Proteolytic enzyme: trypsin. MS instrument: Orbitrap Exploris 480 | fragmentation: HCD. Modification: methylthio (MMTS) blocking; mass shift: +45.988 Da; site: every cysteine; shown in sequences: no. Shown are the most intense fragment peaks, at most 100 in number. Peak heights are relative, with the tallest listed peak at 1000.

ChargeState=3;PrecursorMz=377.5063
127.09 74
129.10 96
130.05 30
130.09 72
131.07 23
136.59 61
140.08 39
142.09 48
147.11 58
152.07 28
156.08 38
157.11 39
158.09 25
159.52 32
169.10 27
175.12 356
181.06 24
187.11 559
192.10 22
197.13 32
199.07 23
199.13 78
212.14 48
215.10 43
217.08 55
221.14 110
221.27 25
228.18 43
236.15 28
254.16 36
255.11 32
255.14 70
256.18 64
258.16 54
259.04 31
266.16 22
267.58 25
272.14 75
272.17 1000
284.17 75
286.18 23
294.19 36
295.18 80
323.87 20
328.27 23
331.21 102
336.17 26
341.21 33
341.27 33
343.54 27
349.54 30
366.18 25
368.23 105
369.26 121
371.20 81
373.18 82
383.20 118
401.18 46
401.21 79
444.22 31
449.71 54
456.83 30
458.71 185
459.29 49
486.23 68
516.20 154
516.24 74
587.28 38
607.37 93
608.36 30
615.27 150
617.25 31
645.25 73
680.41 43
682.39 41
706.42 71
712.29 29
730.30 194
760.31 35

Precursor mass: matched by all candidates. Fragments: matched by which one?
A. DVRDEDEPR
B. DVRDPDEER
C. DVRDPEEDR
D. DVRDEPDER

A: DVRDEDEPR.

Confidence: 99%
Fragment ions: 272.17 [y2+], 187.11 [a2+], 175.12 [y1+], 730.30 [b6+], 458.71 [y7++], 615.27 [b5+], 383.20 [y3-H2O+], 371.20 [b3+], 401.21 [y3+], 272.14 [internal-RD], 516.24 [y4+], 255.14 [y2-NH3+], 486.23 [b4+], 256.18 [internal-VR], 136.59 [y2++], 449.71 [y7-H2O++], 215.10 [b2+], 228.18 [internal-VR-CO], 157.11 [y1-H2O+], 587.28 [a5+], 254.16 [y2-H2O+], 760.31 [y6+], 712.29 [b6-H2O+], 158.09 [y1-NH3+], 192.10 [y3-H2O++]